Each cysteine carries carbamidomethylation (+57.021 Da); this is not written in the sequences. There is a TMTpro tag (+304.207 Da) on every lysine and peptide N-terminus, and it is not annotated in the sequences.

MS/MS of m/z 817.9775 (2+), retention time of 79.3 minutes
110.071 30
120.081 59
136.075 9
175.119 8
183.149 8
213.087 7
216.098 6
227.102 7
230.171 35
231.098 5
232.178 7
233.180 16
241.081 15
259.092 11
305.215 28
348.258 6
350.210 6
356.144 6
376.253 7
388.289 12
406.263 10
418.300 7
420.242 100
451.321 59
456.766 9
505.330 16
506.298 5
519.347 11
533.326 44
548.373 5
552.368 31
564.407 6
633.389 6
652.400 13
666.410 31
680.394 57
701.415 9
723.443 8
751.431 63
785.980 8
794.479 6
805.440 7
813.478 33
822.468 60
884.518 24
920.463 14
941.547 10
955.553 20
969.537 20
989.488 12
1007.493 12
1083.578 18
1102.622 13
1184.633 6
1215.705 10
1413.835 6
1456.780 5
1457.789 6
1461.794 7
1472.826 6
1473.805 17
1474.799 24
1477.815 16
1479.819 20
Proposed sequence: DIFAAFNTK, probability 99%
Mods: only the fixed ones
Calculated monoisotopic mass: 1633.9325 Da
Share of listed intensity explained: 63%
Cleavages seen: 8 of 8
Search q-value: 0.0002
Protein's organism: Homo sapiens
Order taken from the database: none
Matched peaks:
110.071 30 ?
120.081 59 imm(F)
136.075 9 ?
175.119 8 ?
183.149 8 ?
213.087 7 ?
216.098 6 internal NT
227.102 7 ?
230.171 35 ?
231.098 5 ?
232.178 7 ?
233.180 16 ?
241.081 15 ?
259.092 11 ?
305.215 28 cleaved tag
348.258 6 ?
350.210 6 ?
356.144 6 ?
376.253 7 ?
388.289 12 ?
406.263 10 ?
418.300 7 ?
420.242 100 b1
451.321 59 y1
456.766 9 ?
505.330 16 a2
506.298 5 ?
519.347 11 ?
533.326 44 b2
548.373 5 ?
552.368 31 y2
564.407 6 ?
633.389 6 ?
652.400 13 a3
666.410 31 y3
680.394 57 b3
701.415 9 ?
723.443 8 ?
751.431 63 b4
785.980 8 ?
794.479 6 a5
805.440 7 ?
813.478 33 y4
822.468 60 b5
884.518 24 y5
920.463 14 ?
941.547 10 a6
955.553 20 y6
969.537 20 b6
989.488 12 ?
1007.493 12 ?
1083.578 18 b7
1102.622 13 y7
1184.633 6 b8
1215.705 10 y8
1413.835 6 ?
1456.780 5 ?
1457.789 6 ?
1461.794 7 ?
1472.826 6 ?
1473.805 17 ?
1474.799 24 ?
1477.815 16 ?
1479.819 20 ?

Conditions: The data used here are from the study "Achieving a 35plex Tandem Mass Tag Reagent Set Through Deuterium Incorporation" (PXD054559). The sample under study is from Homo sapiens. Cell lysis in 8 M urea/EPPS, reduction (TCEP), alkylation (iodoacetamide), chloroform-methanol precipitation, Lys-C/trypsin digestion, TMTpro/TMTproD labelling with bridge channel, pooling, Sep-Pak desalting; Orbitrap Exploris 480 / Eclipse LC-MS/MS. The sample: material: cells. For digestion, trypsin was used. Fragmentation type: HCD.